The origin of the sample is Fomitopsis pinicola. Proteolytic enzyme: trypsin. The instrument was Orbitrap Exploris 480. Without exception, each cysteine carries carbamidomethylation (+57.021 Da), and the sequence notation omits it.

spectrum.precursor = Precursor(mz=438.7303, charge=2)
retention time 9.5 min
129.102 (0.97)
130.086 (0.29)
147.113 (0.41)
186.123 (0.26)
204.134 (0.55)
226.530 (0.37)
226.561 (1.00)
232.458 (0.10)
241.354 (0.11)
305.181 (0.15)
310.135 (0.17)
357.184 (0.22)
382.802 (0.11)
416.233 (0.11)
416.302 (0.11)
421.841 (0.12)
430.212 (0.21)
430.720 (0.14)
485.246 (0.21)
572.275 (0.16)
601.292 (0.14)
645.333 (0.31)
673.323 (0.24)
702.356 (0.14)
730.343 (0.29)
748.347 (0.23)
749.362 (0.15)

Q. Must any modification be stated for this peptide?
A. No.

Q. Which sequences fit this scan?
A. RAEQSTGK
Match confidence: 0.99

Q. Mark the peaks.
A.
* 147.113 = y1
* 204.134 = y2
* 305.181 = y3
* 357.184 = b3
* 485.246 = b4
* 572.275 = b5
* 673.323 = b6
* 730.343 = b7
* 129.102 = y1-H2O
* 130.086 = y1-NH3
* 186.123 = y2-H2O
* 645.333 = a6
* 430.212 = prec-NH3 2+

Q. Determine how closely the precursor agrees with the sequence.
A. m/z (calc) = 438.7303; error = -0.1 ppm.

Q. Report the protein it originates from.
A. TPR-like protein (FOMPIDRAFT_1047733, S8EHH3, Fomitopsis schrenkii), residues 412 to 419.

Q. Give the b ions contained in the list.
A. b3, b4, b5, b6 and b7.